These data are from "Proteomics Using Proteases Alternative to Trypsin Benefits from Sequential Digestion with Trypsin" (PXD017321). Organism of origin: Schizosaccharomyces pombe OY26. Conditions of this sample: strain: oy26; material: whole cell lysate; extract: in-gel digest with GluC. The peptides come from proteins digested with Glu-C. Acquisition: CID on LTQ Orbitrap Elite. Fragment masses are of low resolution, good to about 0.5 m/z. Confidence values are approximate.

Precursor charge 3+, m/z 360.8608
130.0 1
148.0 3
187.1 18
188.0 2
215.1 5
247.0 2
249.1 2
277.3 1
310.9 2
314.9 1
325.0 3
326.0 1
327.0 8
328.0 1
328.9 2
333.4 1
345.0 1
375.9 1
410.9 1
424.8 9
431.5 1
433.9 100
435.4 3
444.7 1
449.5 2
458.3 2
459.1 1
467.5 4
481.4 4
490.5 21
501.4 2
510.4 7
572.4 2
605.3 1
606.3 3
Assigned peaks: y1 +E 148.0 | y7^2 433.9 | y8^2 +L 490.5 | b2 +TL 215.1 | b4 +SR 458.3 | b8^2 467.5 | y5-NH3 606.3 | y7-H2O^2 424.8 | y8-H2O^2 481.4 | a2 187.1
Possible identities:
* TLSRAKFEE	very strong
Modifications: none
Chemical formula: C47H77N13O16
Calculated monoisotopic mass: 1079.5611 Da
Mass error: -0.5 ppm
Source protein: Endoplasmic reticulum chaperone BiP (bip1, P36604)
Location: 326-334
Protein's organism: Schizosaccharomyces pombe
Residues whose order the peaks leave open: S3-R4, A5-E8